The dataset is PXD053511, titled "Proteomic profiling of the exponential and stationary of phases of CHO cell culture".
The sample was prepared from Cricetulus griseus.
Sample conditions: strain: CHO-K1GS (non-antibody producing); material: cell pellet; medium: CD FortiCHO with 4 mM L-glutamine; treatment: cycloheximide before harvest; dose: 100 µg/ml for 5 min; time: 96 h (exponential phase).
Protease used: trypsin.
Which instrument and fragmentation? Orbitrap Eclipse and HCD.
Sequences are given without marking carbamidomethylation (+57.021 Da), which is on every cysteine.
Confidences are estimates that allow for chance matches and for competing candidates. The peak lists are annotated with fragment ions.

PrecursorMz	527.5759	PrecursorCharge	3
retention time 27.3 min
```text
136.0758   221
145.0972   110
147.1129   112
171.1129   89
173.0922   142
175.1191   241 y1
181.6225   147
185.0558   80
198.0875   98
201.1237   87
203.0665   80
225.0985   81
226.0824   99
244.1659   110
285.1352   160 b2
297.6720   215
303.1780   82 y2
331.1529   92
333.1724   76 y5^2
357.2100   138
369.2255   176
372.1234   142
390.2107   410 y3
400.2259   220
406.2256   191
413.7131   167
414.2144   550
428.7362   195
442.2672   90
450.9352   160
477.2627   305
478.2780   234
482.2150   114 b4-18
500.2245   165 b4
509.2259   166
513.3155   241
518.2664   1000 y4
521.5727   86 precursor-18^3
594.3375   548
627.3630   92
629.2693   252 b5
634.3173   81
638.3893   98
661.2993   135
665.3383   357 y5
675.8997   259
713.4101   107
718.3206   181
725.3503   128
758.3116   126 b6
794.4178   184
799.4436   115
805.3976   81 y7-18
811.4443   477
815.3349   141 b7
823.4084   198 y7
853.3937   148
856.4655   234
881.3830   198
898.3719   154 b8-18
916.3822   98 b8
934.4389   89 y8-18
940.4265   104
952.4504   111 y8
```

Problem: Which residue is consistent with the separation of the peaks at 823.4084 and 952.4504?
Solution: With a residue mass of 129.0426, glutamate (E) matches the gap of 129.0420.

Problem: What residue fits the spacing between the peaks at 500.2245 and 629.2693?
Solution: The separation is 129.0448, consistent with glutamate (E) at residue mass 129.0426.

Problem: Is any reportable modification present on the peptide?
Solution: None to report.

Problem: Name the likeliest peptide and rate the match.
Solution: HFNTEEGTFQSQR - very strong

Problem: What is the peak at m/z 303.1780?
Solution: That's y2 at m/z 303.1780, in other words the last 2 residues (QR), charge 1+.